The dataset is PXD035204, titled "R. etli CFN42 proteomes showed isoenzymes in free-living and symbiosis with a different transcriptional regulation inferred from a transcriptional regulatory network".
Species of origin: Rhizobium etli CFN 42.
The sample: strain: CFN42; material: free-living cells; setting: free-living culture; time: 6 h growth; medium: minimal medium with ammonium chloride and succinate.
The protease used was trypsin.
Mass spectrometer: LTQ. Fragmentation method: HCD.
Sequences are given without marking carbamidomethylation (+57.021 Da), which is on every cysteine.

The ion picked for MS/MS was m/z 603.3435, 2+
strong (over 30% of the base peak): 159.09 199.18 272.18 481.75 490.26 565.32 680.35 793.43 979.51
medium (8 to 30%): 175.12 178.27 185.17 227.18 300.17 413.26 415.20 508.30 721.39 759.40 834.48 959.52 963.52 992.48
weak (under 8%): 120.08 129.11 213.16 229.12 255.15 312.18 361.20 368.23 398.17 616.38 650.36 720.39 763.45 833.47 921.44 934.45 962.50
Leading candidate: LIWLDGPVHR
Probability correct: 99%
Runners-up: none
Formula: C57H88N16O13
Monoisotopic mass: 1204.6717 Da
Bond coverage: 7 of 9
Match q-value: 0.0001
Protein match: Alpha-mannosidase protein (RHE_PF00487, Q2JYF9)
Precursor neutral mass: 1204.672 Da
Residues whose order the peaks leave open: P7-V8
Peak annotations: 159.09 immonium W; 175.12 y1; 199.18 a2; 227.18 b2; 229.12 int LD; 272.18 int IW-CO; 300.17 int IW; 312.18 y2; 413.26 b3; 415.20 int WLD; 481.75 y8-NH3++; 490.26 y8++; 508.30 y4; 565.32 y5; 680.35 y6; 793.43 y7; 979.51 y8